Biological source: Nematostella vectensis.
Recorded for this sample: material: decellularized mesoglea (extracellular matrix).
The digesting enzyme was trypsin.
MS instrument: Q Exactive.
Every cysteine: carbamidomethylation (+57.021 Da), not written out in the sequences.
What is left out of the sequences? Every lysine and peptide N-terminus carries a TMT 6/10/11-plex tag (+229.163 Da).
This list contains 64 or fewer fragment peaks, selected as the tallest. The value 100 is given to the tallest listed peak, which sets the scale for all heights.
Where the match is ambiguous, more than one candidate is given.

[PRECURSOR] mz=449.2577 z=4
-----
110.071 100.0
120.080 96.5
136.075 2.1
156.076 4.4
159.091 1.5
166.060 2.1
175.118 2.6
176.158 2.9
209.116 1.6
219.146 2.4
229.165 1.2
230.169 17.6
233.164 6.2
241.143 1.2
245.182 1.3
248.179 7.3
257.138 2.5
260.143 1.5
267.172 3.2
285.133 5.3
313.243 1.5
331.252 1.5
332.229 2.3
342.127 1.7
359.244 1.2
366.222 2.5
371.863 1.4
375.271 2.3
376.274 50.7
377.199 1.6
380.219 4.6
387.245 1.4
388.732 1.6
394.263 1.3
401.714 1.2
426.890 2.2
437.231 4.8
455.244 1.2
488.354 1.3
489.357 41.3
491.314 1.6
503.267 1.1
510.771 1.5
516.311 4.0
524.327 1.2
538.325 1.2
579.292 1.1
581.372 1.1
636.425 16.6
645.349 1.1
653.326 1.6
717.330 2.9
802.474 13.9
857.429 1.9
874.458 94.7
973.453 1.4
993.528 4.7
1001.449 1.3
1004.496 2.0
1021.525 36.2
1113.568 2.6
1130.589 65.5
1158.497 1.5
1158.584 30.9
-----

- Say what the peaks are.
  y1 +K	376.274
y2 +L	489.357
y2(2+)	245.182
y3 +F	636.425
y4(2+) +H	387.245
b2(2+) +FR	267.172
b4(2+) +PE	380.219
b5 +D	874.458
b6 +F	1021.525
b7 +H	1158.584
b8(2+) +F	653.326
y1-NH3	359.244
b2-NH3	516.311
b5-NH3	857.429
b6-NH3	1004.496
a6	993.528
a7	1130.589
internal FH-CO	257.138
internal FH	285.133
internal PED	342.127
imm H	110.071
imm F	120.080
whole tag	230.169

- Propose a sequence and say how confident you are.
  FRPEDFHFLK - confident, 99%

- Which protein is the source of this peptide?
  protein kinase C (NEMVEDRAFT_v1g93932, A7RUL8), residues 211 to 220.